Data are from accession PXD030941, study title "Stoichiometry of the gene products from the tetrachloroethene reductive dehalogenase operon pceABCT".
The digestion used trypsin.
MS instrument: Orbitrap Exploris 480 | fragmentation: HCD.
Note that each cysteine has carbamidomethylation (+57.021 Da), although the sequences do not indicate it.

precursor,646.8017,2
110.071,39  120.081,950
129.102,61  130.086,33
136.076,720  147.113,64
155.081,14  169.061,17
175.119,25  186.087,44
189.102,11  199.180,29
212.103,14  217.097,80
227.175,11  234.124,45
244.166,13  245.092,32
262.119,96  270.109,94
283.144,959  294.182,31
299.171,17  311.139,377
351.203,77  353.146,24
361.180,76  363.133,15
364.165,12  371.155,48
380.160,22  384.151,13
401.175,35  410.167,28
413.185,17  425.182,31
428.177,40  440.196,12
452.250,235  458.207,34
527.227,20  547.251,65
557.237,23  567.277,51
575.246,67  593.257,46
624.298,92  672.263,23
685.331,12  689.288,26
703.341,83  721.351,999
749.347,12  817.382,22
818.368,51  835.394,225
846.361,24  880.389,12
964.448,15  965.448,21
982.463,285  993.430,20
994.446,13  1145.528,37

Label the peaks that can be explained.
721.351: y7
283.144: a2
120.081: immonium F
136.076: immonium Y
311.139: b2
982.463: y9
452.250: y4
835.394: y8
262.119: internal FN
270.109: internal PGD
624.298: y6
703.341: y7-H2O
351.203: y3
361.180: y7²⁺
575.246: internal PGDTGF
147.113: y1
129.102: y1-H2O
567.277: y5
818.368: y8-NH3
371.155: internal PGDT
234.124: internal FN-CO
428.177: internal PGDTG
1145.528: y10
458.207: b3
130.086: y1-NH3
294.182: y2
425.182: internal YFN
817.382: y8-H2O
964.448: y9-H2O
155.081: internal PG
212.103: internal NP
384.151: internal NPGD
440.196: b3-H2O

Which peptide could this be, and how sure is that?
FYFNPGDTGFK
Probability: 99%
Close rivals: none

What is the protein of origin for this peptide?
N-carbamoylputrescine amidase (aguB, A0A857DIG3), residues 129 to 139.